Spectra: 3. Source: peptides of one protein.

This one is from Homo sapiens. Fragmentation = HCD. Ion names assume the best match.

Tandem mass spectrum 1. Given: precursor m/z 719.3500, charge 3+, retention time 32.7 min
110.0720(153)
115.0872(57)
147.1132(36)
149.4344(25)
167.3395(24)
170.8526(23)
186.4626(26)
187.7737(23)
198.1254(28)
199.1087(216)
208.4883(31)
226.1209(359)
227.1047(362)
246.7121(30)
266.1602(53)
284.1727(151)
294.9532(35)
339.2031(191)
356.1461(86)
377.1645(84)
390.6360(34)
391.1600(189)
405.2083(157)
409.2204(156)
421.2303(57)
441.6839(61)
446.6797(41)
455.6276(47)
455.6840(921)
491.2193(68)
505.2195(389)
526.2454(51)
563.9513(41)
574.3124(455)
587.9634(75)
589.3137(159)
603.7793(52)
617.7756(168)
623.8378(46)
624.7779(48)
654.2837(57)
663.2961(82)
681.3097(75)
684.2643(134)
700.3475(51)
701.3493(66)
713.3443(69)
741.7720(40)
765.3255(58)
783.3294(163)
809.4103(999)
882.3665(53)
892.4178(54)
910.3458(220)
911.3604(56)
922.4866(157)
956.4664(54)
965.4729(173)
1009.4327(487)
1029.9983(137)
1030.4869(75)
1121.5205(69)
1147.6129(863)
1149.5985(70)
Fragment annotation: 809.41 [y6+] | 455.68 [b9++] | 1147.61 [y9+] | 1009.43 [b10+] | 574.31 [y9++] | 505.22 [b10++] | 227.10 [b2+] | 226.12 [int(PQ)] | 910.35 [b9+] | 199.11 [a2+] | 339.20 [int(PQL)] | 391.16 [b8++] | 965.47 [y17++] | 617.78 [b12++] | 405.21 [y6++] | 922.49 [y7+] | 110.07 [immonium H] | 284.17 [y2+] | 1030.00 [y18++] | 356.15 [b3+] | 713.34 [precursor-H2O+++] | 421.23 [y3+] | 956.47 [y17-H2O++] | 892.42 [y16-NH3++] | 882.37 [a9+] | 266.16 [y2-H2O+] | 526.25 [int(PQYH)] | 623.84 [y10++] | 446.68 [b9-H2O++] | 147.11 [y1+] | 198.13 [int(PQ-CO)]
Putative peptide: PEEGSGSHEVPQLPQYHHK, probability 99%

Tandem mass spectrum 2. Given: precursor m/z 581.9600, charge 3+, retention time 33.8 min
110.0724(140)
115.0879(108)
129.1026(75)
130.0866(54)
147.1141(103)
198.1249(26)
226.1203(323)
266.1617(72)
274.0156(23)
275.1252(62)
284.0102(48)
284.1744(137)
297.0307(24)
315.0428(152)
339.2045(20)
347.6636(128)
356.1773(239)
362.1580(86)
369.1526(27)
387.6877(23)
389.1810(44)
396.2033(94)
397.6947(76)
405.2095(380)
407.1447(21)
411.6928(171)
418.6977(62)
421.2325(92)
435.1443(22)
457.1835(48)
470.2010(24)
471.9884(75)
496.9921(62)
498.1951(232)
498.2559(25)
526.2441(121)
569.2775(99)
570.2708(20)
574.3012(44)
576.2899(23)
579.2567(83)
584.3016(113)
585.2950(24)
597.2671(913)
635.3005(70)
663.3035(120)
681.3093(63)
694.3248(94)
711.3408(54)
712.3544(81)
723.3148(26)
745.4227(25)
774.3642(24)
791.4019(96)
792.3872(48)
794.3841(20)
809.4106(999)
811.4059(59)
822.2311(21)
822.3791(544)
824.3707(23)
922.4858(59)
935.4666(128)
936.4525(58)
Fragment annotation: 809.41 [y6+] | 597.27 [b6+] | 822.38 [b8+] | 405.21 [y6++] | 226.12 [int(PQ)] | 498.20 [b5+] | 411.69 [b8++] | 110.07 [immonium H] | 284.17 [y2+] | 347.66 [b7++] | 935.47 [b9+] | 526.24 [int(PQYH)] | 663.30 [int(PQYHH)] | 584.30 [y4+] | 147.11 [y1+] | 791.40 [y13-H2O++] | 694.32 [b7+] | 421.23 [y3+] | 579.26 [b6-H2O+] | 712.35 [y5+] | 129.10 [y1-H2O+] | 266.16 [y2-H2O+] | 275.13 [int(HH)] | 922.49 [y7+] | 130.09 [y1-NH3+] | 792.39 [y6-NH3+] | 574.30 [y9++] | 369.15 [b4+] | 198.12 [int(PQ-CO)] | 470.20 [a5+] | 576.29 [precursor-NH3+++] | 339.20 [int(PQL)] | 794.38 [a8+]
Putative peptide: SGSHEVPQLPQYHHK, probability 99%

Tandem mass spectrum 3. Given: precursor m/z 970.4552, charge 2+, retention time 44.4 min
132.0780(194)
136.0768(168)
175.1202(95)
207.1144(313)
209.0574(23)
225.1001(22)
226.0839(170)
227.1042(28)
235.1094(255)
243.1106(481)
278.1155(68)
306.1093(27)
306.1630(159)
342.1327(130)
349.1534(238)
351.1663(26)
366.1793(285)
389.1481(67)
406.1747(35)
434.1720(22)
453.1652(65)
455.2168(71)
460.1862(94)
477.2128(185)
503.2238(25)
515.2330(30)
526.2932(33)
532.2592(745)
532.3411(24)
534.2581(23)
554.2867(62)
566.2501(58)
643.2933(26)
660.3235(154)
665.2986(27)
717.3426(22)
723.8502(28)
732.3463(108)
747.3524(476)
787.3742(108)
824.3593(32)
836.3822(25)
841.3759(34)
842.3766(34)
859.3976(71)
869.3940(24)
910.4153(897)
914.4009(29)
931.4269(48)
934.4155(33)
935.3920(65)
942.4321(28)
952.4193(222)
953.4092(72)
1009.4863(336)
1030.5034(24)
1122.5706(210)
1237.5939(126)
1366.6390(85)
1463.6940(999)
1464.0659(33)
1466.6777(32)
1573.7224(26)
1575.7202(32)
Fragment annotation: 1463.69 [y12+] | 910.42 [y7+] | 532.26 [y4+] | 243.11 [int(NQ)] | 747.35 [y6+] | 1009.49 [y8+] | 207.11 [a2+] | 235.11 [b2+] | 349.15 [b3+] | 1122.57 [y9+] | 477.21 [b4+] | 136.08 [immonium Y] | 306.16 [y2+] | 660.32 [y5+] | 342.13 [int(PED)] | 1237.59 [y10+] | 732.35 [y12++] | 787.37 [y13-H2O++] | 175.12 [y1+] | 460.19 [b4-NH3+] | 1366.64 [y11+] | 455.22 [int(PEDL)] | 278.12 [int(YN)] | 554.29 [int(PEDLV)] | 931.43 [b8+] | 406.17 [int(YNQ)] | 515.23 [y4-NH3+] | 914.40 [b8-NH3+] | 227.10 [int(PE)] | 643.29 [y5-NH3+]
Putative peptide: AYNQPEDLVYSQPEMR, probability 99%

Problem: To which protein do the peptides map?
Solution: Tyrosine-protein phosphatase non-receptor type 14 (PTPN14, Q15678).

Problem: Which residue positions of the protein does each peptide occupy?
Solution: AYNQPEDLVYSQPEMR (476-491), PEEGSGSHEVPQLPQYHHK (677-695), SGSHEVPQLPQYHHK (681-695).

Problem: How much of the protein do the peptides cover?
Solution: Covered: 35 of 1187 residues = 3%.